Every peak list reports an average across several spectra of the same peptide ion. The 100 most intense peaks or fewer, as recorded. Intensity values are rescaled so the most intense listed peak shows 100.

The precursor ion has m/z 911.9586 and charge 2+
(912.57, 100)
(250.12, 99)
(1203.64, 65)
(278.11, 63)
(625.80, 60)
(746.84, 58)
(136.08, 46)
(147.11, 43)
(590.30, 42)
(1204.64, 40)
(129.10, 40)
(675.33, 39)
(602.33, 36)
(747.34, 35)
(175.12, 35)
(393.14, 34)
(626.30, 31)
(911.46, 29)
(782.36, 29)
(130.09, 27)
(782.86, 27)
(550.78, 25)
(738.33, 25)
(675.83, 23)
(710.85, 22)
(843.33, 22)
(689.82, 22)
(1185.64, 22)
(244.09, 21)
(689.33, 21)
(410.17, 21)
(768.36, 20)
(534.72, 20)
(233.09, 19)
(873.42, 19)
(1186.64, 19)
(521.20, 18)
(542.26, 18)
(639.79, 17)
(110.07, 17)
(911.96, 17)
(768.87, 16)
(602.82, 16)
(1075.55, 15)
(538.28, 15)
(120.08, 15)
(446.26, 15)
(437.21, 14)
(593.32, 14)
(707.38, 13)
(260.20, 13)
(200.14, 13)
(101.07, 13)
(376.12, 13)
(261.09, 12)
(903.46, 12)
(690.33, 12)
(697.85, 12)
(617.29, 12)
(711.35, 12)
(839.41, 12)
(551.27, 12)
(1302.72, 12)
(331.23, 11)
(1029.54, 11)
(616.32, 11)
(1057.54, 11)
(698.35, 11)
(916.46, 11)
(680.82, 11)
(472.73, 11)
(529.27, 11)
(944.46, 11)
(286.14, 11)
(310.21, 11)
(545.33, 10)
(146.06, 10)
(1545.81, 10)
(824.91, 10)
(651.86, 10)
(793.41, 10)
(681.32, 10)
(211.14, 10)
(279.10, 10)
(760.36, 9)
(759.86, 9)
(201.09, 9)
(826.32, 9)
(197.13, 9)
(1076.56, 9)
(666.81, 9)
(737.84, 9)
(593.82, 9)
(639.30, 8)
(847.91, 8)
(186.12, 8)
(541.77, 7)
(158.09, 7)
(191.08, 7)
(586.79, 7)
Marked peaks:
* 101.07 = imm(Q)
* 129.10 = y1-H2O+
* 130.09 = y1-NH3+
* 136.08 = imm(Y)
* 147.11 = y1+
* 197.13 = int(VP)
* 211.14 = int(PI)
* 244.09 = int(DQ)
* 250.12 = a2+
* 260.20 = y2+
* 261.09 = b2-NH3+
* 278.11 = b2+
* 279.10 = int(YD)
* 310.21 = int(PIV)
* 331.23 = y3+
* 376.12 = b3-NH3+
* 393.14 = b3+
* 521.20 = b4+
* 593.32 = y11-H2O++
* 593.82 = y11-H2O++ 13C
* 602.33 = y11++
* 602.82 = y11++ 13C
* 651.86 = y12++
* 707.38 = y13-NH3++
* 737.84 = b13-H2O++
* 738.33 = b13-NH3++
* 746.84 = b13++
* 747.34 = b13++ 13C
* 782.36 = b14++
* 782.86 = b14++ 13C
* 793.41 = y7+
* 903.46 = p-NH3++
* 911.96 = p++
* 1185.64 = y11-H2O+
* 1186.64 = y11-H2O+ 13C
* 1203.64 = y11+
* 1204.64 = y11+ 13C
* 1302.72 = y12+
* 1545.81 = y14+
Best hit: NYDQVPANKPIVDAIK + a potassium ion in place of a proton (+37.956 Da) (site open)
Est. probability: 0.99
Not ruled out: n/a
Protein: Leu/Ile/Val-binding protein (livJ, P0AD96)
Residues: 274-289
Taxon: Escherichia coli

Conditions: The sample comes from Escherichia coli. The data were collected using HCD fragmentation.